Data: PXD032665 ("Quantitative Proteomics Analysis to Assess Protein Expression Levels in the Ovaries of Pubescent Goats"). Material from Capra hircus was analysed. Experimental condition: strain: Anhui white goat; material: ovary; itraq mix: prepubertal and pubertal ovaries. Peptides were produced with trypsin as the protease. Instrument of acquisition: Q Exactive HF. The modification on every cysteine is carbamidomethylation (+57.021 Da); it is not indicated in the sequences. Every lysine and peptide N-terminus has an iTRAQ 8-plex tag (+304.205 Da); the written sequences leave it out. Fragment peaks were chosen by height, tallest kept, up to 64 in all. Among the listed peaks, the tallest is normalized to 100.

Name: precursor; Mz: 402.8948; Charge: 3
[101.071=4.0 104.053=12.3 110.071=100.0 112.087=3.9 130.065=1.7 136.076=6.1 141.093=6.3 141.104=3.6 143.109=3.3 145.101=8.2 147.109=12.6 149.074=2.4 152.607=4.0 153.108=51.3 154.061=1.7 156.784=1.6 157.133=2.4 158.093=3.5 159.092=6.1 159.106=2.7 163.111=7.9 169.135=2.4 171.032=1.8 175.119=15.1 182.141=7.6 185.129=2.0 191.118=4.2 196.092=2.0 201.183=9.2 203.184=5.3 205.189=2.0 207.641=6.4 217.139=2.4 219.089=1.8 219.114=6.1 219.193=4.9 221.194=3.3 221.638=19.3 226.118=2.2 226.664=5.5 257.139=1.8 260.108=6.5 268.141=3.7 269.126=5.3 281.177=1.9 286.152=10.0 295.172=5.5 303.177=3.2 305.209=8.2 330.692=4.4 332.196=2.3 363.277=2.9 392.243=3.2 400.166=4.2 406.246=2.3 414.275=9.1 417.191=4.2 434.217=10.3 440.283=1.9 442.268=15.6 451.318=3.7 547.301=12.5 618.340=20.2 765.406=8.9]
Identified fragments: 175.119 [y1 +R] | 303.177 [y2 +Q] | 434.217 [y3 +M] | 547.301 [y4 +L] | 618.340 [y5 +A] | 765.406 [y6 +F] | 442.268 [b1 +H] | 221.638 [b1^2] | 295.172 [b2^2 +F] | 330.692 [b3^2 +A] | 158.093 [y1-17] | 286.152 [y2-17] | 417.191 [y3-17] | 414.275 [a1] | 157.133 [internal AL-28] | 185.129 [internal AL] | 191.118 [internal FA-28] | 219.114 [internal FA] | 260.108 [internal MQ] | 332.196 [internal FAL] | 101.071 [imm Q] | 104.053 [imm M] | 110.071 [imm H] | 112.087 [imm R-17] | 305.209 [whole tag]
Candidate sequences:
  HFALMQR	99%
Modified residues: only the fixed ones
Theoretical neutral mass: 1205.6646 Da
Error: -1.7 ppm
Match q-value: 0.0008
Observed mass: 1205.663 Da